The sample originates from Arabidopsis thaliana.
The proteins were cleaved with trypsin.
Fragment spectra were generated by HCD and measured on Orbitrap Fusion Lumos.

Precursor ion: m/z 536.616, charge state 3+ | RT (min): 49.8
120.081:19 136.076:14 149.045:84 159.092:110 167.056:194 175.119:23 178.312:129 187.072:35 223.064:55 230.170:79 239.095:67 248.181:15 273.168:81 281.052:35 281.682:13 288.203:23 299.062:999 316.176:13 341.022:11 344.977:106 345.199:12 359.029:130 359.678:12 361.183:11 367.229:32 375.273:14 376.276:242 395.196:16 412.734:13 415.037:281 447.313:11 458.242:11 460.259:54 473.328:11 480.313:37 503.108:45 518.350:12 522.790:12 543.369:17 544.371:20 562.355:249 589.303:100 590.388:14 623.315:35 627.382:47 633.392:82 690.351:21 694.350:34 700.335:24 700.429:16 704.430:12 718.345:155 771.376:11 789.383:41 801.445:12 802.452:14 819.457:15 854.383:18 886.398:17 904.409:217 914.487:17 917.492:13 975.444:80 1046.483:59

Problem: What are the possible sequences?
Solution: [TMT6plex]-TEEEADAAWK[TMT6plex]
Assignment confidence: 99%

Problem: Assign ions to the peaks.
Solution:
* 376.276 = y1
* 562.355 = y2
* 281.682 = y2(2+)
* 633.392 = y3
* 704.430 = y4
* 819.457 = y5
* 460.259 = b2
* 589.303 = b3
* 718.345 = b4
* 789.383 = b5
* 904.409 = b6
* 975.444 = b7
* 1046.483 = b8
* 273.168 = y2-17(2+)
* 801.445 = y5-18
* 700.335 = b4-18
* 771.376 = b5-18
* 886.398 = b6-18
* 690.351 = a4
* 159.092 = immonium W
* 230.170 = tag ion

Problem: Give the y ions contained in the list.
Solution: y1, y2, y3, y4 and y5.